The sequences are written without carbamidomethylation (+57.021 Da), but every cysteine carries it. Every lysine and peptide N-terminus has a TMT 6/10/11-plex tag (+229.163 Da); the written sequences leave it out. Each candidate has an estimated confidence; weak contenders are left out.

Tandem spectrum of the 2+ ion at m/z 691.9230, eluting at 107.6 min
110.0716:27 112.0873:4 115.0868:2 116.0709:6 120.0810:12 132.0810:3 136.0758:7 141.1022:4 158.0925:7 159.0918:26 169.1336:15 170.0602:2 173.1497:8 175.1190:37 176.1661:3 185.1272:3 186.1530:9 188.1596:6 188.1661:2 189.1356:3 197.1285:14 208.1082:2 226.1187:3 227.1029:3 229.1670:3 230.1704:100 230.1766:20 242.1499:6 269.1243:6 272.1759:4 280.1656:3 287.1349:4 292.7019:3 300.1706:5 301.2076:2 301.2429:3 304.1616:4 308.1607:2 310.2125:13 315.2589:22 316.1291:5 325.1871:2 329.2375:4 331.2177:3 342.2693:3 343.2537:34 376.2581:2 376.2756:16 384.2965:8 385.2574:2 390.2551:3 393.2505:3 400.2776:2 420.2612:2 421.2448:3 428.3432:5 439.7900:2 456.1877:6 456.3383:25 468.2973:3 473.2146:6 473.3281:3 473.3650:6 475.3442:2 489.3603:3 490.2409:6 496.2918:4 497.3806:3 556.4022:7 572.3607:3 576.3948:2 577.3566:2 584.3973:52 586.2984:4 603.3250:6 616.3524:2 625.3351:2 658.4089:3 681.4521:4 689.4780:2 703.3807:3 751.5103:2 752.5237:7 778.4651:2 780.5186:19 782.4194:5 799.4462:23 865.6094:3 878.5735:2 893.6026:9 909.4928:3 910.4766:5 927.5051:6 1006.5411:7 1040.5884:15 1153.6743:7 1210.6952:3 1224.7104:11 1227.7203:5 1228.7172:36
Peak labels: 175.1190: y1, 304.1616: y2, 490.2409: y3, 603.3250: y4, 799.4462: y6, 927.5051: y7, 1040.5884: y8, 343.2537: b1, 456.3383: b2, 584.3973: b3, 681.4521: b4, 780.5186: b5, 893.6026: b6, 158.0925: y1-NH3, 287.1349: y2-NH3, 473.2146: y3-NH3, 586.2984: y4-NH3, 782.4194: y6-NH3, 909.4928: y7-H2O, 910.4766: y7-NH3, 315.2589: a1, 428.3432: a2, 556.4022: a3, 752.5237: a5, 865.6094: a6, 310.2125: int(PVL), 325.1871: int(QPV), 496.2918: int(PVLW), 625.3351: int(PVLWE), 112.0873: immonium R-NH3, 159.0918: immonium W, 230.1704: whole tag
Match: LLQPVLWER (prob. 99%)
Calculated monoisotopic mass: 1381.8285 Da
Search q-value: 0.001
Taxon: Homo sapiens

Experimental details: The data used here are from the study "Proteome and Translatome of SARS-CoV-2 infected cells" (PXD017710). The sample material stems from Homo sapiens. Sample details: run type: fraction series; material: cells; fraction: 7. The sample was digested using trypsin. Instrument: Q Exactive HF, HCD.